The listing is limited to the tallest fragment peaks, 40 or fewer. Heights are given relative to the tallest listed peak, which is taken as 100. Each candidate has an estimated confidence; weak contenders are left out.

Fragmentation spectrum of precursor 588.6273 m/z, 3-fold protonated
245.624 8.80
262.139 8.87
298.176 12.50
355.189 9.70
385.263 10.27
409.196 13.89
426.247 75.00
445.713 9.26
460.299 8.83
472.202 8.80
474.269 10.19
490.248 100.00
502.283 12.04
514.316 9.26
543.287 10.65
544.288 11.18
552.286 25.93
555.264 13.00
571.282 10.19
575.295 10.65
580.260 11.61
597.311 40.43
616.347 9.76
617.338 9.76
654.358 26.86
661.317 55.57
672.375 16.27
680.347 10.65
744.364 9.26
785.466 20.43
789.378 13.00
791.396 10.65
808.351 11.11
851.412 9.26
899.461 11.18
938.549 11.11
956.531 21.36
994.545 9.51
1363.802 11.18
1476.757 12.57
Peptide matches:
  TPVGFIGLGNM[Oxidation]GNPM[Oxidation]AR (prob. 90%)
Mods: oxidation on M11 and oxidation on M15
Monoisotopic mass: 1762.8495 Da
Error: +6.0 ppm
Backbone bonds with an ion: 6 of 16
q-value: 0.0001
Labelled peaks: 490.248: y4; 245.624: y4^2; 661.317: y6 +GN; 808.351: y7 +M[Oxidation]; 298.176: b3 +TPV; 672.375: b7; 785.466: b8 +L; 956.531: b10 +GN; 426.247: y4-64; 597.311: y6-64; 654.358: b7-18

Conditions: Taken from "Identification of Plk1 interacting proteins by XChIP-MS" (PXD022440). The sample was sourced from Xenopus laevis. Sample details: material: chromatin immunoprecipitate from sperm nuclei replicated in egg extract; extract: formaldehyde cross-linked chromatin immunoprecipitation, in-gel tryptic digest. Protease used: trypsin. Spectra were acquired on TripleTOF 4600.